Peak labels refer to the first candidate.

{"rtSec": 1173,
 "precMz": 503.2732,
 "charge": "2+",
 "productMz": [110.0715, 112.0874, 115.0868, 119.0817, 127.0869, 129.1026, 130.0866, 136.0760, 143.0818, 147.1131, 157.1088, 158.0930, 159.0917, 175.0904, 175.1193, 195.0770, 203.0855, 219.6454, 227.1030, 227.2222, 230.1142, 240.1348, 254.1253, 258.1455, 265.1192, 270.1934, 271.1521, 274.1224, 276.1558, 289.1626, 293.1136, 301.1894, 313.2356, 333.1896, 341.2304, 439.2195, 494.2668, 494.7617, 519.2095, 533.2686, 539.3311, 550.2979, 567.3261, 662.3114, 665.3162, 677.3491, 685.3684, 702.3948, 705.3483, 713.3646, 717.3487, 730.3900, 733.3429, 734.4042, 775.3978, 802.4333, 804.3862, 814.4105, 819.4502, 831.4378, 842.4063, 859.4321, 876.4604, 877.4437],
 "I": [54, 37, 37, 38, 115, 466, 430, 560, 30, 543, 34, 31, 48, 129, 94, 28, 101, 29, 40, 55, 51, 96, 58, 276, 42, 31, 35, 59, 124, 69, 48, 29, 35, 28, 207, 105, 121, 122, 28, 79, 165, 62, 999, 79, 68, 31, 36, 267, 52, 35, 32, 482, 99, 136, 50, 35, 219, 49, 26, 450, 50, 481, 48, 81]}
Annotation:
- y1, 147.1131
- y2, 276.1558
- y3, 439.2195
- y5, 665.3162
- b2, 270.1934
- b3, 341.2304
- b4^2+, 219.6454
- b5, 567.3261
- b6, 730.3900
- b7, 859.4321
- y1-18, 129.1026
- y1-17, 130.0866
- y2-18, 258.1455
- b5-17, 550.2979
- b6-17, 713.3646
- b7-17, 842.4063
- a3, 313.2356
- a5, 539.3311
- a6, 702.3948
- a7, 831.4378
- parent-18^2+, 494.2668
- parent-17^2+, 494.7617
- int(PE), 227.1030
- int(EY-28), 265.1192
- int(EY), 293.1136
- int(PEYE), 519.2095
- R-17 immonium, 112.0874
- Y immonium, 136.0760
Sequence: RLAPEYEK
How sure: very strong
Modified residues: none
Cleavages seen: 6 of 7
Protein: Protein disulfide-isomerase A4 (pdia4, Q1ECX9)
Position in protein: 208-215
Organism: Danio rerio
Measured neutral mass: 1004.532 Da
Order not fixed by the main ion series: R1-L2

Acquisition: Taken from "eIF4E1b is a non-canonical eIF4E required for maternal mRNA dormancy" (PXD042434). Source organism: Danio rerio. Enzyme used for proteolysis: trypsin. The technique used to fragment the peptides was HCD.